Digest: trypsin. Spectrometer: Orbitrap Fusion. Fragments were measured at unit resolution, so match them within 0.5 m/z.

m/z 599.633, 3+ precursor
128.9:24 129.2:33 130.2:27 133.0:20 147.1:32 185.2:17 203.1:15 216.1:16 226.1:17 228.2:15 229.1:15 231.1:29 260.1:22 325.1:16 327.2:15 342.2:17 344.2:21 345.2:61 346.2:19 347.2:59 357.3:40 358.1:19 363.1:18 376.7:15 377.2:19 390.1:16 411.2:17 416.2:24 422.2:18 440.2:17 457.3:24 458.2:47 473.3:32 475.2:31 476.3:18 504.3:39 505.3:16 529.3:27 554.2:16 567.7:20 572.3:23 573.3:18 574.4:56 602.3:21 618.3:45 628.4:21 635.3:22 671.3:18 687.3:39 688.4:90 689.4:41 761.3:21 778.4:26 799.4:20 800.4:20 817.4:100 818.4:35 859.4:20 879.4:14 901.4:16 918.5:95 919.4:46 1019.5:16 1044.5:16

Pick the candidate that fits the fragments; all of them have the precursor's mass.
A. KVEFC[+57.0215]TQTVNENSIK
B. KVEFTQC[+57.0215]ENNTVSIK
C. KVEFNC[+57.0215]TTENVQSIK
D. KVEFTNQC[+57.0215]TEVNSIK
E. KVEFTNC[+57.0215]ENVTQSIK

KVEFNC[+57.0215]TTENVQSIK, choice C. The b and y ion matches total 9 for A, 7 for B, 19 for C, 10 for D and 11 for E.

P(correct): 0.99
Fragment matches:
147.1  y1
260.1  y2
347.2  y3
475.2  y4
574.4  y5
688.4  y6
817.4  y7
918.5  y8
1019.5  y9
228.2  b2
357.3  b3
504.3  b4
618.3  b5
778.4  b6
879.4  b7
440.2  b7^2
457.3  y4-H2O
458.2  y4-NH3
671.3  y6-NH3
799.4  y7-H2O
800.4  y7-NH3
901.4  y8-NH3
761.3  b6-NH3
505.3  b4 iso1
689.4  y6 iso1
818.4  y7 iso1
919.4  y8 iso1